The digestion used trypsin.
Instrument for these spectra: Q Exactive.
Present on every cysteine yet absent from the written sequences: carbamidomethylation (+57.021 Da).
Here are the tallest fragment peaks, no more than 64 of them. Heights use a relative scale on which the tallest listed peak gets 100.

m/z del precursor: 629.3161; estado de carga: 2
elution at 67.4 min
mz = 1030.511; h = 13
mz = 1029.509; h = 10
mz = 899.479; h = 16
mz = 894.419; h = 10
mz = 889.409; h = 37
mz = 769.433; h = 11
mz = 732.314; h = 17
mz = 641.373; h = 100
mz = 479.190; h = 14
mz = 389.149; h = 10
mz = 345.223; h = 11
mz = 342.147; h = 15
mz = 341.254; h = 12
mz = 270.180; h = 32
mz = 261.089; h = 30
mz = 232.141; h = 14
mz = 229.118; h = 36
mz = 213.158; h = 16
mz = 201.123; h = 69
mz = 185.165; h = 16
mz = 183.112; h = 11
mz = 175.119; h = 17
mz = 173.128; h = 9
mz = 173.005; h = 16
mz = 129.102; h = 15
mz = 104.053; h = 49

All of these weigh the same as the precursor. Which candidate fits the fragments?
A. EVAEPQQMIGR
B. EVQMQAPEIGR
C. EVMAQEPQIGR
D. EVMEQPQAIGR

D

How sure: near certain, 99%
Peak annotations: 175.12 (y1), 232.14 (y2), 345.22 (y3), 641.37 (y6), 769.43 (y7), 1029.51 (y9), 229.12 (b2), 342.15 (b3-H2O), 201.12 (a2), 261.09 (internal ME), 389.15 (internal MEQ), 104.05 (Imm-M), 1030.51 (y9 iso1)